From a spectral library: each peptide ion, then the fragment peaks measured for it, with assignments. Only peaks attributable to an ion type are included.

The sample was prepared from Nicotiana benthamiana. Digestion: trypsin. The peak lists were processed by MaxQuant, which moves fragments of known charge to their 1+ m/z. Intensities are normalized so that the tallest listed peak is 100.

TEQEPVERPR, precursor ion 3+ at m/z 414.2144
101.071 10 imm. Q
102.055 8 imm. E
169.133 10 internal PV-CO
175.119 7 y(1)
197.128 5 internal PV
203.102 37 a(2)
213.087 5 b(2)-H2O
230.114 5 internal EQ-CO
231.098 12 b(2)
240.098 6 internal EQ-H2O
258.108 4 internal EQ
272.172 6 y(2)
368.709 5 y(6)-NH3(2+)
496.766 11 y(8)-H2O(2+)
540.289 3 y(4)-NH3
736.411 4 y(6)-NH3
753.436 71 y(6)
864.468 16 y(7)-H2O
882.478 29 y(7)
992.528 4 y(8)-H2O
993.511 46 y(8)-NH3
1010.537 100 y(8)
1121.568 15 y(9)-H2O
1139.579 41 y(9)
Chance of being right: 0.99